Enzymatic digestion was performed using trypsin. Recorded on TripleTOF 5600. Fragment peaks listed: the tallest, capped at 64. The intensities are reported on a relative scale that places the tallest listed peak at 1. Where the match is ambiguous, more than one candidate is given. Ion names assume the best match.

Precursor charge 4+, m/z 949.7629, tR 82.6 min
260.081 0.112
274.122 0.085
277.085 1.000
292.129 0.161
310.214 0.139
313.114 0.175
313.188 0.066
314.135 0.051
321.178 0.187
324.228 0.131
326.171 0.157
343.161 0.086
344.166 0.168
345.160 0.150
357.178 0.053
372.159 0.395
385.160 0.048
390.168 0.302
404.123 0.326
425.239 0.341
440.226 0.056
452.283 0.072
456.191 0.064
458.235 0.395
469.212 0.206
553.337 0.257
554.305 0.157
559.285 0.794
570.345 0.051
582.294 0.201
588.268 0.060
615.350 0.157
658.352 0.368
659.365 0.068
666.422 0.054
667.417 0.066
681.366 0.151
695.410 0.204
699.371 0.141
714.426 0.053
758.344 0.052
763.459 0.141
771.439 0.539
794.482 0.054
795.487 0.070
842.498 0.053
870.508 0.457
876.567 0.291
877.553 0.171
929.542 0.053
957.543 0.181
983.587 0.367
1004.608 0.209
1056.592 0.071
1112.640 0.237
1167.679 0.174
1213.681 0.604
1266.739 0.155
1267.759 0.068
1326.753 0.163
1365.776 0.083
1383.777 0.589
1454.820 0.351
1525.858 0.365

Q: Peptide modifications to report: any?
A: Yes. To report: oxidation on M2 and carbamidomethylation on C18.

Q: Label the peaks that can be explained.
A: 321.178 [y3], 458.235 [y4], 559.285 [y5], 658.352 [y6], 771.439 [y7], 870.508 [y8], 983.587 [y9], 1112.640 [y10], 1213.681 [y11], 1326.753 [y12], 1383.777 [y13], 1454.820 [y14], 1525.858 [y15], 681.366 [y19+++], 277.085 [b2], 390.168 [b3], 699.371 [b6], 440.226 [y4-H2O], 1365.776 [y13-H2O], 326.171 [b3-CH4SO], 372.159 [b3-H2O], 469.212 [b4-H2O], 582.294 [b5-H2O], 274.122 [C[Carbamidomethyl]I internal], 292.129 [QY internal], 310.214 [PLV internal], 313.188 [VVN internal], 324.228 [LPL internal], 343.161 [VNE internal], 345.160 [C[Carbamidomethyl]IA internal], 404.123 [NEC[Carbamidomethyl] internal], 425.239 [PLVD internal], 553.337 [PLVDK internal], 615.350 [PLIQY internal]

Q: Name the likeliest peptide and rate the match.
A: {"EM[Oxidation]LPLVDKPLIQYVVNEC[Carbamidomethyl]IAAGITEIVLVTHSSK": "very strong, 99%"}

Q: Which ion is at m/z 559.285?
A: m/z: 559.285 | Ion: y5 | Description: the last 5 residues (THSSK), charge 1+

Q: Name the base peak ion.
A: m/z: 277.085 | Ion: b2 | Description: the first 2 residues (EM), charge 1+